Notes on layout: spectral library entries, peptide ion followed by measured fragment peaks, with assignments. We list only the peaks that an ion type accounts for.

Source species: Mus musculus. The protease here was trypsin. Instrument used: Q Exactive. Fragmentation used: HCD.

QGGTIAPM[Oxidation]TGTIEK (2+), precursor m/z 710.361
101.07[11] <a1>;
129.10[18] <y1-H2O>;
131.08[13] <GT-CO internal>;
147.11[6] <y1>;
159.08[5] <GT internal>;
168.08[7] <b2-H2O>;
169.06[12] <b2-NH3>;
186.09[17] <b2>;
243.11[8] <b3>;
245.09[6] <PM[Oxidation] internal>;
258.14[14] <y2-H2O>;
276.15[15] <y2>;
326.14[22] <b4-H2O>;
327.13[41] <b4-NH3>;
344.16[18] <b4>;
346.14[6] <PM[Oxidation]T internal>;
389.24[6] <y3>;
439.23[14] <b5-H2O>;
440.21[18] <b5-NH3>;
446.72[23] <y8^2+>;
482.24[6] <y9^2+>;
510.27[17] <b6-H2O>;
547.31[11] <y5>;
648.35[13] <y6>;
701.36[20] <p-H2O^2+>;
795.39[15] <y7>;
828.44[72] <y8-CH4SO>;
874.43[8] <y8-H2O>;
892.44[100] <y8>;
899.48[36] <y9-CH4SO>;
963.48[45] <y9>;
1012.56[8] <y10-CH4SO>;
1076.56[10] <y10>
How sure: 0.99